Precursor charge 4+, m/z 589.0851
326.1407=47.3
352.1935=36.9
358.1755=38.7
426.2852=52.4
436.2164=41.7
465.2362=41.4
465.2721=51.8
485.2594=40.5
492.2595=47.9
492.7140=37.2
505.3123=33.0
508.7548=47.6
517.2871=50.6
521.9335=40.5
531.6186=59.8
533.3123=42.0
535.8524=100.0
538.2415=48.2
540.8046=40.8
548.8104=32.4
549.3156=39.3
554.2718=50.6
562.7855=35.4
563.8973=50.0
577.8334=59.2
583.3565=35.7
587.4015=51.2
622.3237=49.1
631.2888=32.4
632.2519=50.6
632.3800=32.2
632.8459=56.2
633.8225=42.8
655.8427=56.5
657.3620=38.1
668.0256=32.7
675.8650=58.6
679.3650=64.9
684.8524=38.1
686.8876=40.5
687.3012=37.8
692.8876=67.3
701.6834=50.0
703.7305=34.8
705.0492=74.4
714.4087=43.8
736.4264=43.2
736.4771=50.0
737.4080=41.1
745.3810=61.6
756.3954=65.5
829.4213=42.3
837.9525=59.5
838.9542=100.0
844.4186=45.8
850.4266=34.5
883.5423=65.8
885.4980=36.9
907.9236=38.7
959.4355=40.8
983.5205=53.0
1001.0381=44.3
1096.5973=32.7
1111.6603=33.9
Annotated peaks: 983.5205: y8+, 492.2595: y8++, 1096.5973: y9+ +I, 548.8104: y9++, 679.3650: y11++ +NF, 837.9525: y14++ +GFI, 736.4771: b8+, 883.5423: b9+ +F, 736.4264: b20+++, 737.4080: y6-H2O+, 829.4213: y14-NH3++, 885.4980: y15-H2O++, 549.3156: y9++ 13C
Leading candidate: ILKPGGIGFINFIDIKDDIHK 90%
Formula: C111H177N27O29
Monoisotopic mass: 2352.3206 Da
Error: -3.9 ppm
Bonds covered: 7 of 20
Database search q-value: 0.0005
Protein match: Ubiquinone biosynthesis O-methyltransferase, mitochondrial (NEF87_001614, A0ABY6HS85)
Residues: 116-136
Taxon: Candidatus Lokiarchaeum
Observed mass: 2352.311 Da
Order not fixed by the main ion series: I1-I7, N11-F12, D14-H20

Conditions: Material from Candidatus Lokiarchaeum ossiferum was analysed. Sample details: material: formaldehyde-crosslinked cell lysate; treatment: IgG beads (control); extract: immunoprecipitation, on-bead digest. Protein digestion was performed with trypsin. Tandem mass spectra were obtained on timsTOF HT.